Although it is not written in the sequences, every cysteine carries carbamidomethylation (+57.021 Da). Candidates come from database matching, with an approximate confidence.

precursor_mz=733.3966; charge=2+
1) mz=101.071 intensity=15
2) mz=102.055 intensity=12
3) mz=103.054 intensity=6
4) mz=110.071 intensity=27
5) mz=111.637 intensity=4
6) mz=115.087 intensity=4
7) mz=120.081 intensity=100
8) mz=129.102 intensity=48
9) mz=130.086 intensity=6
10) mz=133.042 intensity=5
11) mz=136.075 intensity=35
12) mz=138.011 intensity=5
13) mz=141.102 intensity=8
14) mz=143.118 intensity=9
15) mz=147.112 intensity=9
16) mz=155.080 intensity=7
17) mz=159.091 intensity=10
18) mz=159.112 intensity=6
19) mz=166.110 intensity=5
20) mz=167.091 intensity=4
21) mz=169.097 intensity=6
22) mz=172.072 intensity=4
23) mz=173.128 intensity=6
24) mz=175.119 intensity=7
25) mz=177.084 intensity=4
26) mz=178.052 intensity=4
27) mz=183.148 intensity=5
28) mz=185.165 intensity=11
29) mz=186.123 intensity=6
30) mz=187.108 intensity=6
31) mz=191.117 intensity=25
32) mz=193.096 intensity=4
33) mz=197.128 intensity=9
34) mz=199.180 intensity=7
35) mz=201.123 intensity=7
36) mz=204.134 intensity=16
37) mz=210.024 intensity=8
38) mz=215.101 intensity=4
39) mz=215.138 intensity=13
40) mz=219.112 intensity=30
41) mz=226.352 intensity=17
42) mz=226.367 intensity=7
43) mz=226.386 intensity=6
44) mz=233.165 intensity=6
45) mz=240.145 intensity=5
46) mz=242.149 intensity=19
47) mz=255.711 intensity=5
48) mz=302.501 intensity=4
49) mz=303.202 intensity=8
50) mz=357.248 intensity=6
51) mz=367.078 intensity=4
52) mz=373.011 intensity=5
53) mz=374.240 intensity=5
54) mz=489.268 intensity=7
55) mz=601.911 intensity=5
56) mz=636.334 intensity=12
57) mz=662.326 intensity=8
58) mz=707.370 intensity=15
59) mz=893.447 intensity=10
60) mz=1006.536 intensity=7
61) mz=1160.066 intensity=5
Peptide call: none found
Observed mass: 1464.779 Da

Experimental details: The biological source of the sample is Homo sapiens. Experimental condition: material: Achilles tendon biopsy; clinical group: acute Achilles tendon rupture; method: C18 nanoLC, Q Exactive HF, data-dependent HCD. Protein cleavage by trypsin. How were the ions fragmented? By HCD.